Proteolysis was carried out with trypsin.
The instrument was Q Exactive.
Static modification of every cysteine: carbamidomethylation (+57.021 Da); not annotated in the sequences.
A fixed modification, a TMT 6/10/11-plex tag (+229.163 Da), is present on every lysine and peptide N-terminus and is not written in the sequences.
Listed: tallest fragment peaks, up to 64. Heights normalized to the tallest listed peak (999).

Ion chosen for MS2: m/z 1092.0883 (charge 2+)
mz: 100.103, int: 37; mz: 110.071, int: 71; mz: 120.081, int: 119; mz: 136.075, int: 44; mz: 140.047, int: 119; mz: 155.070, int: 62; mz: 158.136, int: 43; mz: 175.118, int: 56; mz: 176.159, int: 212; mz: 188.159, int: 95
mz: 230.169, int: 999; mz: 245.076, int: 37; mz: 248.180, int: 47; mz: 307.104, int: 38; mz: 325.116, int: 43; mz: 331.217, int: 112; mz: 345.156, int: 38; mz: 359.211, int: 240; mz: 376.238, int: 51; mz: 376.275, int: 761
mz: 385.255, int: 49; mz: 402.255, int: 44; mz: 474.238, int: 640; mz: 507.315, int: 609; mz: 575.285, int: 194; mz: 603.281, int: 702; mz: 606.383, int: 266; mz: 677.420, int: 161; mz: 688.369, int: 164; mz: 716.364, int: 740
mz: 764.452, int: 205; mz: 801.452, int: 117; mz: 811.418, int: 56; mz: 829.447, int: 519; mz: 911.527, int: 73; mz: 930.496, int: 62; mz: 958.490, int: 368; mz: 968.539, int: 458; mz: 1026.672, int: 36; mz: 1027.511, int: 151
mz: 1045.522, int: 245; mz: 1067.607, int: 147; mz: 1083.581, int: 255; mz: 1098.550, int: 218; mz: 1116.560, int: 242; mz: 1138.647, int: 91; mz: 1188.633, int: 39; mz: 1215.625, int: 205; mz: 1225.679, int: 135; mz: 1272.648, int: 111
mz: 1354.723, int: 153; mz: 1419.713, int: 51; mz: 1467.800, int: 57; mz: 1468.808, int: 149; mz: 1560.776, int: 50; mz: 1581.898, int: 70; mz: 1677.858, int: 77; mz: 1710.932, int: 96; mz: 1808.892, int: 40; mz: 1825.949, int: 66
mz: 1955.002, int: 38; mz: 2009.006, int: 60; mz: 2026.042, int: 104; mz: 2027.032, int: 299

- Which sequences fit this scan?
  EDELIESAVGFSAVMK
Confidence: 0.99

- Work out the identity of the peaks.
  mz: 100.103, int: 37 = unassigned; mz: 110.071, int: 71 = unassigned; mz: 120.081, int: 119 = Imm-F; mz: 136.075, int: 44 = unassigned; mz: 140.047, int: 119 = unassigned; mz: 155.070, int: 62 = unassigned; mz: 158.136, int: 43 = unassigned; mz: 175.118, int: 56 = unassigned; mz: 176.159, int: 212 = unassigned; mz: 188.159, int: 95 = unassigned
mz: 230.169, int: 999 = tag ion; mz: 245.076, int: 37 = int DE; mz: 248.180, int: 47 = unassigned; mz: 307.104, int: 38 = unassigned; mz: 325.116, int: 43 = unassigned; mz: 331.217, int: 112 = a1; mz: 345.156, int: 38 = unassigned; mz: 359.211, int: 240 = b1; mz: 376.238, int: 51 = unassigned; mz: 376.275, int: 761 = y1
mz: 385.255, int: 49 = unassigned; mz: 402.255, int: 44 = unassigned; mz: 474.238, int: 640 = b2; mz: 507.315, int: 609 = y2; mz: 575.285, int: 194 = a3; mz: 603.281, int: 702 = b3; mz: 606.383, int: 266 = y3; mz: 677.420, int: 161 = y4; mz: 688.369, int: 164 = a4; mz: 716.364, int: 740 = b4
mz: 764.452, int: 205 = y5; mz: 801.452, int: 117 = a5; mz: 811.418, int: 56 = unassigned; mz: 829.447, int: 519 = b5; mz: 911.527, int: 73 = y6; mz: 930.496, int: 62 = a6; mz: 958.490, int: 368 = b6; mz: 968.539, int: 458 = y7; mz: 1026.672, int: 36 = unassigned; mz: 1027.511, int: 151 = b7-H2O
mz: 1045.522, int: 245 = b7; mz: 1067.607, int: 147 = y8; mz: 1083.581, int: 255 = unassigned; mz: 1098.550, int: 218 = b8-H2O; mz: 1116.560, int: 242 = b8; mz: 1138.647, int: 91 = y9; mz: 1188.633, int: 39 = unassigned; mz: 1215.625, int: 205 = b9; mz: 1225.679, int: 135 = y10; mz: 1272.648, int: 111 = b10
mz: 1354.723, int: 153 = y11; mz: 1419.713, int: 51 = b11; mz: 1467.800, int: 57 = y12; mz: 1468.808, int: 149 = unassigned; mz: 1560.776, int: 50 = unassigned; mz: 1581.898, int: 70 = unassigned; mz: 1677.858, int: 77 = unassigned; mz: 1710.932, int: 96 = unassigned; mz: 1808.892, int: 40 = unassigned; mz: 1825.949, int: 66 = unassigned
mz: 1955.002, int: 38 = unassigned; mz: 2009.006, int: 60 = unassigned; mz: 2026.042, int: 104 = unassigned; mz: 2027.032, int: 299 = unassigned

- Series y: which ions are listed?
  y1, y2, y3, y4, y5, y6, y7, y8, y9, y10, y11 and y12.